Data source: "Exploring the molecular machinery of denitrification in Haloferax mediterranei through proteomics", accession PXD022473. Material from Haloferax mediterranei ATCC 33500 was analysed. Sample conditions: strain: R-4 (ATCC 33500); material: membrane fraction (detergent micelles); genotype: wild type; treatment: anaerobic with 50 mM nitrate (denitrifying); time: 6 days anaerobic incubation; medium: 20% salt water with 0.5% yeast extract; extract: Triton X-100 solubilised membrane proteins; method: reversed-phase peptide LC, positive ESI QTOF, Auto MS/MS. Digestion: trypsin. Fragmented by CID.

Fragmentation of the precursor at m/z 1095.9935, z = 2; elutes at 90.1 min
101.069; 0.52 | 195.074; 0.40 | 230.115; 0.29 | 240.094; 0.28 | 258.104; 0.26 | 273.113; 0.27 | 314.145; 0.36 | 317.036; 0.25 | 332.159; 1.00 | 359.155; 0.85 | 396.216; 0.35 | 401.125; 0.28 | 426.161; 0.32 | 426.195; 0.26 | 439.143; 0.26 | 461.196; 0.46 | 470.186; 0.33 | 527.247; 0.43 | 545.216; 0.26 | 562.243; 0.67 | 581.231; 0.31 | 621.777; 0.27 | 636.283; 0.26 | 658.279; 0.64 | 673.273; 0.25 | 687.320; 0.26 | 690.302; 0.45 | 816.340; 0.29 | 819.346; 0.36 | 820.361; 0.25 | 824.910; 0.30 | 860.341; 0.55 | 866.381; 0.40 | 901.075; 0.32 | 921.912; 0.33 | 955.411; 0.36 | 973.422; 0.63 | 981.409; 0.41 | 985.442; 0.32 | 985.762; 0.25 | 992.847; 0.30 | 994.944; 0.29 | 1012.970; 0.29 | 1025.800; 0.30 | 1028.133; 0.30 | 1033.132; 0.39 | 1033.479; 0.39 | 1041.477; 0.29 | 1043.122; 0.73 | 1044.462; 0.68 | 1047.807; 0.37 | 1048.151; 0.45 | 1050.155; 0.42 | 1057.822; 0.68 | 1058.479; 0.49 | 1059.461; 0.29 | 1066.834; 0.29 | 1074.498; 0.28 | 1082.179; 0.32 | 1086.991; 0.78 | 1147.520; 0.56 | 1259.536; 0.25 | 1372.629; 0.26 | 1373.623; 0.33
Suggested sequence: TPEQAMSDLASQLEQTEQNA (99%)
Modified residues: none
Monoisotopic mass: 2189.9747 Da
Precursor mass error: -1.0 ppm
Share of listed intensity explained: 44%
Bonds covered: 11 of 19
Protein: Extracellular solute-binding protein (rbsB-2, I3R826)
Labelled peaks: 332.159 = y3; 461.196 = y4; 562.243 = y5; 690.302 = y6; 819.346 = y7; 1147.520 = y10; 527.247 = b5; 658.279 = b6; 860.341 = b8; 973.422 = b9; 1044.462 = b10; 1259.536 = b12; 1372.629 = b13; 314.145 = y3-H2O; 545.216 = y5-NH3; 673.273 = y6-NH3; 955.411 = b9-H2O; 1086.991 = precursor-H2O++; 359.155 = int(EQT); 426.195 = int(PEQA); 101.069 = imm Q; 1373.623 = b13 M+1